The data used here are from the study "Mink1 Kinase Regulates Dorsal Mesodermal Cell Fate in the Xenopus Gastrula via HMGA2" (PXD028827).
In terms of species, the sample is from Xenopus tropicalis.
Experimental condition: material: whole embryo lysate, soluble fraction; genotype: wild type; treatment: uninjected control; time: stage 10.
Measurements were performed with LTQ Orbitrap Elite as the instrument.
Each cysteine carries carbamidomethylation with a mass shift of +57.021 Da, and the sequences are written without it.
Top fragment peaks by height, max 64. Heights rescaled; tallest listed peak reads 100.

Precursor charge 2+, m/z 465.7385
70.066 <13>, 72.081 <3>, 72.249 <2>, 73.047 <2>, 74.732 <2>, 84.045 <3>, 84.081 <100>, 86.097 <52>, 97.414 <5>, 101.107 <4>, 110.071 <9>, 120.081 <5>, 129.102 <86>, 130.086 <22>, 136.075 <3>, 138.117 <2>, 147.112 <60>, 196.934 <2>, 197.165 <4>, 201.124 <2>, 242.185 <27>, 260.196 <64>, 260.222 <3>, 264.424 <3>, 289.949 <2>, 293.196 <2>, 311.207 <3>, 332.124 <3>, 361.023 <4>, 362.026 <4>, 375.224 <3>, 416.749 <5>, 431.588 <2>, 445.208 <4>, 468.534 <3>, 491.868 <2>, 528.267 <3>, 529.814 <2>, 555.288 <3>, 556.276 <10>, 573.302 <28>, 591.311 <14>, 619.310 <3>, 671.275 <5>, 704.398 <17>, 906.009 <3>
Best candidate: KLS(+79.97)FDIK (99%)
Modifications: phosphorylation on S3; Calculated monoisotopic mass: 929.4623 Da; Precursor error: +0.1 ppm; Intensity explained: 82%; Measured neutral mass: 929.462 Da
Marked peaks: 84.081 = Imm-K-NH3, 86.097 = Imm-L/I, 101.107 = a1+, 120.081 = Imm-F, 129.102 = y1-H2O+, 130.086 = y1-NH3+, 147.112 = y1+, 242.185 = b2+, 260.196 = y2+, 311.207 = b3-H3PO4+, 375.224 = y3+, 416.749 = precursor-H3PO4++, 573.302 = b5-H3PO4+, 591.311 = y5-H3PO4+, 671.275 = b5+, 704.398 = y6-H3PO4+